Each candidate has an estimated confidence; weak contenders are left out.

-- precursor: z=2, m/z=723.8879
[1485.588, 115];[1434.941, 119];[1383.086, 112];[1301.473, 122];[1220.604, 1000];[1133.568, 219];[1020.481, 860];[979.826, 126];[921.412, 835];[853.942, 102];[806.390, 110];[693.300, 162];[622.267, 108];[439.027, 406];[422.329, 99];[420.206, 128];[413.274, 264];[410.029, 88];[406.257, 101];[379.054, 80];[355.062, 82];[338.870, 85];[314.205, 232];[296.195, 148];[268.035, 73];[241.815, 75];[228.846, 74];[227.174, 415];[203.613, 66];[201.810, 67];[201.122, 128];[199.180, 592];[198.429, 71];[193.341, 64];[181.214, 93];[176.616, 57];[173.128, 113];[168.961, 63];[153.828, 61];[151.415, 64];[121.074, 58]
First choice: LLSLVDLASDESGK (0.99)
Formula: C62H107N15O24
Theoretical neutral mass: 1445.7613 Da
Mass error: -0.1 ppm
Share of listed intensity explained: 68%
Backbone bonds with an ion: 8 of 13
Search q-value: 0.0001
Measured neutral mass: 1445.761 Da
Marked peaks:
[1485.588, 115] = ?;[1434.941, 119] = ?;[1383.086, 112] = ?;[1301.473, 122] = ?;[1220.604, 1000] = y12;[1133.568, 219] = y11;[1020.481, 860] = y10;[979.826, 126] = ?;[921.412, 835] = y9;[853.942, 102] = ?;[806.390, 110] = y8;[693.300, 162] = y7;[622.267, 108] = y6;[439.027, 406] = ?;[422.329, 99] = ?;[420.206, 128] = y4;[413.274, 264] = int. LSLV;[410.029, 88] = ?;[406.257, 101] = ?;[379.054, 80] = ?;[355.062, 82] = ?;[338.870, 85] = ?;[314.205, 232] = b3;[296.195, 148] = b3-H2O;[268.035, 73] = ?;[241.815, 75] = ?;[228.846, 74] = ?;[227.174, 415] = b2;[203.613, 66] = ?;[201.810, 67] = ?;[201.122, 128] = int. LS;[199.180, 592] = a2;[198.429, 71] = ?;[193.341, 64] = ?;[181.214, 93] = ?;[176.616, 57] = ?;[173.128, 113] = int. LS-CO;[168.961, 63] = ?;[153.828, 61] = ?;[151.415, 64] = ?;[121.074, 58] = ?

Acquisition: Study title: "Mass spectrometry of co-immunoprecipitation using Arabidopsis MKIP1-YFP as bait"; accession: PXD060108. The sample was taken from Arabidopsis thaliana. Peptides were generated by digestion with trypsin. Analysis was carried out on Q Exactive. Where isotope peaks gave a fragment's charge, it was converted to its singly charged m/z.